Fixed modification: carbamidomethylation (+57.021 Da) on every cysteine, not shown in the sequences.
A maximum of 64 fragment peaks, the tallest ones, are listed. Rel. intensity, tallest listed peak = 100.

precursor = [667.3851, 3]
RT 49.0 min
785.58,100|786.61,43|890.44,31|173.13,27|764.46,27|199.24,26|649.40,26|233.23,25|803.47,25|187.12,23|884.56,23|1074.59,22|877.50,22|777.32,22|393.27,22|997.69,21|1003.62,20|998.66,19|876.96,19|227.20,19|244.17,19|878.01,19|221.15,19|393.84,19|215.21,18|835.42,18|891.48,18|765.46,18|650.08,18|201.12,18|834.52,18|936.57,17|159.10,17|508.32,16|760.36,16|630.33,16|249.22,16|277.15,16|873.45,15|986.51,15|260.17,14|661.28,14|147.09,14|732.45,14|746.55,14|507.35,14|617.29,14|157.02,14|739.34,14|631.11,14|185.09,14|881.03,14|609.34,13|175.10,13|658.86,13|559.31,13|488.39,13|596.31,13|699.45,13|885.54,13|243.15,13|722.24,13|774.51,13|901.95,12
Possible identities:
1) YIENEQIILVPEIVSLK 99%
Modifications: none | Formula: C93H154N20O28 | Calculated monoisotopic mass: 1999.1241 Da | Error: +4.7 ppm | Cleavages seen: 9 of 16 | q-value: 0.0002 | From protein: Histidine kinase (Nmar_0556, A9A239) | Location: 114-130 | Species: Nitrosopumilus maritimus
Ions assigned:
- y1, 147.09
- a2, 249.22
- y2, 260.17
- b2, 277.15
- y7++, 393.27
- b5, 649.40
- b6-NH3, 760.36
- b6, 777.32
- y7, 785.58
- y7 M+1, 786.61
- b7-NH3, 873.45
- y8, 884.56
- y8 M+1, 885.54
- b7, 890.44
- b7 M+1, 891.48
- y9, 997.69
- b8, 1003.62

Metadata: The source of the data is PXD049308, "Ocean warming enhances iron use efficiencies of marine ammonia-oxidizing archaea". The sample material stems from Nitrosopumilus maritimus SCM1. Sample details: strain: SCM1; material: whole cells; medium: trace metal clean medium with 1 mM ammonia. The proteins underwent trypsin digestion. The spectra were recorded on Orbitrap Fusion. Fragment m/z values are accurate only to about 0.5.